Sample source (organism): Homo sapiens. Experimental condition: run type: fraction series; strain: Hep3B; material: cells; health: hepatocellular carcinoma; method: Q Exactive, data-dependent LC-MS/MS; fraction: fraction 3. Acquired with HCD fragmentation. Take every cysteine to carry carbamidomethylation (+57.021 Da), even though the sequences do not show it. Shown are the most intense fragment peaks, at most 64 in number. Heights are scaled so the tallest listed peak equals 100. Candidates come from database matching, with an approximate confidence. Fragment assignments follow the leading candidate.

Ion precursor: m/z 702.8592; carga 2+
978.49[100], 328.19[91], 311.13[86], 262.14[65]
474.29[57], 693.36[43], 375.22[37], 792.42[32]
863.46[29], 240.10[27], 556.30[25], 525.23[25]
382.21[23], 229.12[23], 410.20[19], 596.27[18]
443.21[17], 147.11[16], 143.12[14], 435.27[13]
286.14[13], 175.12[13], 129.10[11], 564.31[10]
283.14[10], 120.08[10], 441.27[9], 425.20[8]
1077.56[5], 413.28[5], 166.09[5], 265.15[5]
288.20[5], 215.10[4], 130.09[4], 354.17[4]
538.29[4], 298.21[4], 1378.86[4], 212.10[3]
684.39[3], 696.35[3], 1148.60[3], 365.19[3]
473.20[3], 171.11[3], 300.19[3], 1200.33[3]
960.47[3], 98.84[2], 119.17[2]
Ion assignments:
y1 175.12
y2 288.20
y3 435.27
y4 564.31
y5 693.36
y6 792.42
y7 863.46
y8 978.49
y9 1077.56
y10 1148.60
b2-NH3 240.10
b3-NH3 311.13
b4-NH3 410.20
b5-NH3 525.23
b6-NH3 596.27
internal AV-CO 143.12
internal AV 171.11
internal VD 215.10
internal VE 229.12
internal AVD 286.14
immonium F 120.08
Leading candidate: QQAVDAVEEFLR (0.99)
Elemental formula: C61H97N17O21; Precursor mass error: -0.5 ppm; Intensity explained: 53%; Backbone bonds with an ion: 10 of 11; From protein: Cytokine-like nuclear factor N-PAC (GLYR1, Q49A26); Neutral mass: 1403.704 Da